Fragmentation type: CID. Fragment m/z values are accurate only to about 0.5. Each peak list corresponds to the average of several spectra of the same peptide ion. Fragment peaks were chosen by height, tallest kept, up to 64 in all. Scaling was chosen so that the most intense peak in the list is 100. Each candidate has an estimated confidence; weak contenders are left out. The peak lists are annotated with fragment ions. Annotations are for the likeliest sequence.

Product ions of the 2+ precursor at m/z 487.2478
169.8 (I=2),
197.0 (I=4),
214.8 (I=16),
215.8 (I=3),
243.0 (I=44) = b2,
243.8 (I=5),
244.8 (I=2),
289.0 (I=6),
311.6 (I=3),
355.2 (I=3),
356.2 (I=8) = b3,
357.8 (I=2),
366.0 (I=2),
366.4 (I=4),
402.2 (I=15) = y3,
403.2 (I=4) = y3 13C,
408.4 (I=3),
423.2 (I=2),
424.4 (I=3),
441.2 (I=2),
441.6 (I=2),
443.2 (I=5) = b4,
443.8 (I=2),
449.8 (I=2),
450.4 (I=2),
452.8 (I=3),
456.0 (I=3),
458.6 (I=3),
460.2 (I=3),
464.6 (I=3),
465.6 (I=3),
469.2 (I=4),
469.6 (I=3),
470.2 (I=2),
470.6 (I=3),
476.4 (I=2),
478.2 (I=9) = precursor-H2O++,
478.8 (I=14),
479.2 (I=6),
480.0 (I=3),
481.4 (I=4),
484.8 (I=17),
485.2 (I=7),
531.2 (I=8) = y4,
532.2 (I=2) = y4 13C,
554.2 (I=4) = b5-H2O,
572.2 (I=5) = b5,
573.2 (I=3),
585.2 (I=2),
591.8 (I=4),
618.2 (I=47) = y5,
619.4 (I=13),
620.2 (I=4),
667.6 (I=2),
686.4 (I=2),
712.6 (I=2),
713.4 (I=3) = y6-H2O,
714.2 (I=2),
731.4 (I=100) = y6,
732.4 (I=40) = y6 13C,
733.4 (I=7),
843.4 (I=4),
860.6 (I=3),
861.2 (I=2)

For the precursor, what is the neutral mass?
The calculation (m/z − 1.00728) × 2 returns 972.481 Da.

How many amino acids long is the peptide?
The peptide has 8 residues.

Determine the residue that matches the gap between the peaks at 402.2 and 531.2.
The step is 129.0; glutamate (E) has residue mass 129.0 and matches it.

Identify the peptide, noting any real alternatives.
Q[-17.0265]MLSERAR
Certainty: 0.90

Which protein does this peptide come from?
Atypical kinase COQ8A, mitochondrial (coq8a, Q5RGU1), residues 163 to 170.